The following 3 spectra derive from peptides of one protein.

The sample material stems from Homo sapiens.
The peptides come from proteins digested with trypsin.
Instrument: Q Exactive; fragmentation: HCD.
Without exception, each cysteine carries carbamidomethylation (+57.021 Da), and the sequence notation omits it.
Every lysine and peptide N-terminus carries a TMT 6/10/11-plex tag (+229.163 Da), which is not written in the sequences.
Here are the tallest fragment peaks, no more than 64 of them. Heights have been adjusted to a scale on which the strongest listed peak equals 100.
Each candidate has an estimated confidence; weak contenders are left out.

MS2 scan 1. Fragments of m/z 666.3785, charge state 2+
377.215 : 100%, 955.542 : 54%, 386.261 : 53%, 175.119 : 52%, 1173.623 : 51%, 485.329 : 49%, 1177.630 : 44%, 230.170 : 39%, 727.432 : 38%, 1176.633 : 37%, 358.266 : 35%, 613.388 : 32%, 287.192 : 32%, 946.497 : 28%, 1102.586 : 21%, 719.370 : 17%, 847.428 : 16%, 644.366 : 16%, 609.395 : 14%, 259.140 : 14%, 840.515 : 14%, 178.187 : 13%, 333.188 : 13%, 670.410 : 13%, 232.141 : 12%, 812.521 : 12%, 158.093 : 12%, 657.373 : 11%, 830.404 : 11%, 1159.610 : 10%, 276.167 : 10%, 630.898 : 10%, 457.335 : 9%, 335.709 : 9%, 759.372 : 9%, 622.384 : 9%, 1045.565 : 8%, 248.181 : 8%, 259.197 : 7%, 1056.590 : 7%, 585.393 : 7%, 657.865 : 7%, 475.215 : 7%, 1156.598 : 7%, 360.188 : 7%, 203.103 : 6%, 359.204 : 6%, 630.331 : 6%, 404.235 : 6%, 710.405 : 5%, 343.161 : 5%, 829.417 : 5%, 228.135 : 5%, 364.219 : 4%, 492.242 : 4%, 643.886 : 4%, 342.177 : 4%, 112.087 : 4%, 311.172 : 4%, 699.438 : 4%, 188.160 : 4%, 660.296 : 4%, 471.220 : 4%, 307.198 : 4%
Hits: {"GVVQGGLDTTR": "very high, 99%"}
Matched peaks:
377.215 : 100% "y(3)", 955.542 : 54% "b(8)", 386.261 : 53% "b(2)", 175.119 : 52% "y(1)", 1173.623 : 51% "unknown", 485.329 : 49% "b(3)", 1177.630 : 44% "unknown", 230.170 : 39% "tag ion", 727.432 : 38% "b(6)", 1176.633 : 37% "unknown", 358.266 : 35% "a(2)", 613.388 : 32% "b(4)", 287.192 : 32% "b(1)", 946.497 : 28% "y(9)", 1102.586 : 21% "unknown", 719.370 : 17% "y(7)", 847.428 : 16% "y(8)", 644.366 : 16% "unknown", 609.395 : 14% "unknown", 259.140 : 14% "y(2)-NH3", 840.515 : 14% "b(7)", 178.187 : 13% "unknown", 333.188 : 13% "unknown", 670.410 : 13% "b(5)", 232.141 : 12% "unknown", 812.521 : 12% "a(7)", 158.093 : 12% "y(1)-NH3", 657.373 : 11% "parent-H2O^2", 830.404 : 11% "y(8)-NH3", 1159.610 : 10% "unknown", 276.167 : 10% "y(2)", 630.898 : 10% "unknown", 457.335 : 9% "a(3)", 335.709 : 9% "unknown", 759.372 : 9% "unknown", 622.384 : 9% "unknown", 1045.565 : 8% "y(10)", 248.181 : 8% "unknown", 259.197 : 7% "a(1)", 1056.590 : 7% "b(9)", 585.393 : 7% "a(4)", 657.865 : 7% "parent-NH3^2", 475.215 : 7% "y(4)-NH3", 1156.598 : 7% "unknown", 360.188 : 7% "y(7)^2", 203.103 : 6% "internal TT", 359.204 : 6% "y(3)-H2O", 630.331 : 6% "unknown", 404.235 : 6% "unknown", 710.405 : 5% "b(6)-NH3", 343.161 : 5% "internal GGLD", 829.417 : 5% "y(8)-H2O", 228.135 : 5% "internal VQ", 364.219 : 4% "unknown", 492.242 : 4% "y(4)", 643.886 : 4% "unknown", 342.177 : 4% "internal VQGG", 112.087 : 4% "imm(R-NH3)", 311.172 : 4% "unknown", 699.438 : 4% "a(6)", 188.160 : 4% "unknown", 660.296 : 4% "unknown", 471.220 : 4% "unknown", 307.198 : 4% "unknown"

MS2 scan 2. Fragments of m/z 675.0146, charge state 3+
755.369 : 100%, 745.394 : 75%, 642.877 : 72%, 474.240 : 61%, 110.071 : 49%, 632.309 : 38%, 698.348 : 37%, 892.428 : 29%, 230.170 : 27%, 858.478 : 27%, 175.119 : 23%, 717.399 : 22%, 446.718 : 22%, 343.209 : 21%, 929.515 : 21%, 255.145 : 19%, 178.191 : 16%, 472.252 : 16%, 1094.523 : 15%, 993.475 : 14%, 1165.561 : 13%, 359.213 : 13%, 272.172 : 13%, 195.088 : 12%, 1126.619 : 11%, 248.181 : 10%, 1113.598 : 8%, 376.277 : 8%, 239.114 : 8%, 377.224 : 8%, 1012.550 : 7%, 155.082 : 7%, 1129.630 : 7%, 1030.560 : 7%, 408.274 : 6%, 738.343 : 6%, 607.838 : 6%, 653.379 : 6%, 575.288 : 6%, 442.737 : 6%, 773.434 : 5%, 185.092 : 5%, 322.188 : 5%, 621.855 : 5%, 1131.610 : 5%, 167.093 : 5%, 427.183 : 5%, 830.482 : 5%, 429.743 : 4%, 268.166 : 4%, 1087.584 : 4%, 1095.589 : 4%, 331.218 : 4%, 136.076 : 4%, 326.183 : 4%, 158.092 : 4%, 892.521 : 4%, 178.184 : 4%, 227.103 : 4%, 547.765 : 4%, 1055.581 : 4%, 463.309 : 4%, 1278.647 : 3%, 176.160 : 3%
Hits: {"EDTGLLATTHGPEEAPR": "very high, 99%"}
Matched peaks:
755.369 : 100% "y(7)", 745.394 : 75% "b(5)", 642.877 : 72% "unknown", 474.240 : 61% "b(2)", 110.071 : 49% "imm(H)", 632.309 : 38% "b(4)", 698.348 : 37% "y(6)", 892.428 : 29% "y(8)", 230.170 : 27% "tag ion", 858.478 : 27% "b(6)", 175.119 : 23% "y(1)", 717.399 : 22% "a(5)", 446.718 : 22% "y(8)^2", 343.209 : 21% "y(3)", 929.515 : 21% "b(7)", 255.145 : 19% "y(2)-NH3", 178.191 : 16% "unknown", 472.252 : 16% "y(4)", 1094.523 : 15% "y(10)", 993.475 : 14% "y(9)", 1165.561 : 13% "y(11)", 359.213 : 13% "b(1)", 272.172 : 13% "y(2)", 195.088 : 12% "internal HG", 1126.619 : 11% "unknown", 248.181 : 10% "unknown", 1113.598 : 8% "b(9)-H2O", 376.277 : 8% "unknown", 239.114 : 8% "internal TH", 377.224 : 8% "unknown", 1012.550 : 7% "b(8)-H2O", 155.082 : 7% "internal GP", 1129.630 : 7% "unknown", 1030.560 : 7% "b(8)", 408.274 : 6% "unknown", 738.343 : 6% "y(7)-NH3", 607.838 : 6% "unknown", 653.379 : 6% "unknown", 575.288 : 6% "b(3)", 442.737 : 6% "unknown", 773.434 : 5% "unknown", 185.092 : 5% "unknown", 322.188 : 5% "unknown", 621.855 : 5% "unknown", 1131.610 : 5% "b(9)", 167.093 : 5% "internal HG-CO", 427.183 : 5% "internal PEEA", 830.482 : 5% "a(6)", 429.743 : 4% "unknown", 268.166 : 4% "unknown", 1087.584 : 4% "unknown", 1095.589 : 4% "unknown", 331.218 : 4% "a(1)", 136.076 : 4% "unknown", 326.183 : 4% "y(3)-NH3", 158.092 : 4% "y(1)-NH3", 892.521 : 4% "unknown", 178.184 : 4% "unknown", 227.103 : 4% "internal PE", 547.765 : 4% "y(10)^2", 1055.581 : 4% "unknown", 463.309 : 4% "unknown", 1278.647 : 3% "y(12)", 176.160 : 3% "unknown"

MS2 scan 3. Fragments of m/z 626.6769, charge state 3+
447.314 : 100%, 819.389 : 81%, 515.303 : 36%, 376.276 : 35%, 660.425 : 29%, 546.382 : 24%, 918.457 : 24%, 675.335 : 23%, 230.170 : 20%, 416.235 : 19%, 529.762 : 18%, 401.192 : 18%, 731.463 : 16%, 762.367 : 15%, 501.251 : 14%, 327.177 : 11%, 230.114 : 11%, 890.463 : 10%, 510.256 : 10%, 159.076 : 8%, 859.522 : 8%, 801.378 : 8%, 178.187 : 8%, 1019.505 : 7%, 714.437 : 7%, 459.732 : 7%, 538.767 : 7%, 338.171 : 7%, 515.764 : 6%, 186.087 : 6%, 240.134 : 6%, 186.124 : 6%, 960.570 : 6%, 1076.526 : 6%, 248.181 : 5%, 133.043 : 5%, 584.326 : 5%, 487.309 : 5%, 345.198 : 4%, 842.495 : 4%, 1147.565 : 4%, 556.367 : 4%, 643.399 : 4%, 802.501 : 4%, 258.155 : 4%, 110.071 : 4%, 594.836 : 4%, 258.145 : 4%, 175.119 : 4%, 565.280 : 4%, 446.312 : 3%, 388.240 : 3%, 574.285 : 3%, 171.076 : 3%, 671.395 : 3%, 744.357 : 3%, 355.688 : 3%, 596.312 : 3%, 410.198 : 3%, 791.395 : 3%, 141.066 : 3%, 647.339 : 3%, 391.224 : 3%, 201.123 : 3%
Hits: {"DAVCSGVTGAANVAK": "very high, 99%"}
Matched peaks:
447.314 : 100% "y(2)", 819.389 : 81% "b(6)", 515.303 : 36% "b(3)", 376.276 : 35% "y(1)", 660.425 : 29% "y(4)", 546.382 : 24% "y(3)", 918.457 : 24% "b(7)", 675.335 : 23% "b(4)", 230.170 : 20% "tag ion", 416.235 : 19% "b(2)", 529.762 : 18% "unknown", 401.192 : 18% "unknown", 731.463 : 16% "y(5)", 762.367 : 15% "b(5)", 501.251 : 14% "unknown", 327.177 : 11% "unknown", 230.114 : 11% "internal TGA", 890.463 : 10% "a(7)", 510.256 : 10% "unknown", 159.076 : 8% "internal TG", 859.522 : 8% "y(7)", 801.378 : 8% "b(6)-H2O", 178.187 : 8% "unknown", 1019.505 : 7% "b(8)", 714.437 : 7% "y(5)-NH3", 459.732 : 7% "unknown", 538.767 : 7% "unknown", 338.171 : 7% "unknown", 515.764 : 6% "unknown", 186.087 : 6% "internal AN", 240.134 : 6% "internal GVT-H2O", 186.124 : 6% "unknown", 960.570 : 6% "y(8)", 1076.526 : 6% "b(9)", 248.181 : 5% "unknown", 133.043 : 5% "imm(C(cam))", 584.326 : 5% "unknown", 487.309 : 5% "a(3)", 345.198 : 4% "b(1)", 842.495 : 4% "y(7)-NH3", 1147.565 : 4% "b(10)", 556.367 : 4% "unknown", 643.399 : 4% "y(4)-NH3", 802.501 : 4% "y(6)", 258.155 : 4% "unknown", 110.071 : 4% "unknown", 594.836 : 4% "unknown", 258.145 : 4% "internal GVT", 175.119 : 4% "unknown", 565.280 : 4% "unknown", 446.312 : 3% "unknown", 388.240 : 3% "a(2)", 574.285 : 3% "unknown", 171.076 : 3% "unknown", 671.395 : 3% "unknown", 744.357 : 3% "b(5)-H2O", 355.688 : 3% "unknown", 596.312 : 3% "unknown", 410.198 : 3% "unknown", 791.395 : 3% "a(6)", 141.066 : 3% "internal TG-H2O", 647.339 : 3% "a(4)", 391.224 : 3% "unknown", 201.123 : 3% "internal VT"

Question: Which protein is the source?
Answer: Perilipin-4 (PLIN4, Q96Q06).

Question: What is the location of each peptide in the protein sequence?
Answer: GVVQGGLDTTR (119-129), DAVCSGVTGAANVAK (797-811), EDTGLLATTHGPEEAPR (1132-1148).

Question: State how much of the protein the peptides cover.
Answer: The sequence coverage is 43 of 1371 residues, equal to 3%.